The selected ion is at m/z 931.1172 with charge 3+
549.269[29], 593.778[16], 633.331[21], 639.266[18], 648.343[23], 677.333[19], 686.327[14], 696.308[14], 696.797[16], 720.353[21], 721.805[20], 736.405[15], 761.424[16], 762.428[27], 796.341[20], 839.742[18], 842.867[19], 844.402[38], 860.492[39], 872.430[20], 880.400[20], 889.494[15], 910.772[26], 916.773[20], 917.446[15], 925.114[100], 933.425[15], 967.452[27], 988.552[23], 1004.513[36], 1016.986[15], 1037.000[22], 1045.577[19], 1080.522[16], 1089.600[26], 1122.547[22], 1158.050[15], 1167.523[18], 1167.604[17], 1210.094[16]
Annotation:
m/z 549.269: y5
m/z 648.343: y6 +V
m/z 761.424: y7 +L
m/z 860.492: y8 +V
m/z 988.552: y9 +Q
m/z 1089.600: y10 +T
m/z 633.331: b5
m/z 720.353: b6 +S
m/z 1004.513: b9 +NGL
m/z 842.867: b15-H2O²⁺
m/z 925.114: prec-H2O³⁺
Assignment: LFDKESNGLM[Oxidation]SLAELTQVLVAMAEK plus a calcium ion in place of two protons (+37.947 Da), site not determined, 40% / something unlisted, 60%

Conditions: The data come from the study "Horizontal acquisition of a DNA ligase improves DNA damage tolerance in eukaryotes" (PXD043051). Sample source (organism): Adineta vaga. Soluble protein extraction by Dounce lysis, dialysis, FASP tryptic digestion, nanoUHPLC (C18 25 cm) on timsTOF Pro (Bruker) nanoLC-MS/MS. Sample details: material: whole animal soluble protein extract. Digestion: trypsin. These spectra were measured on timsTOF Pro.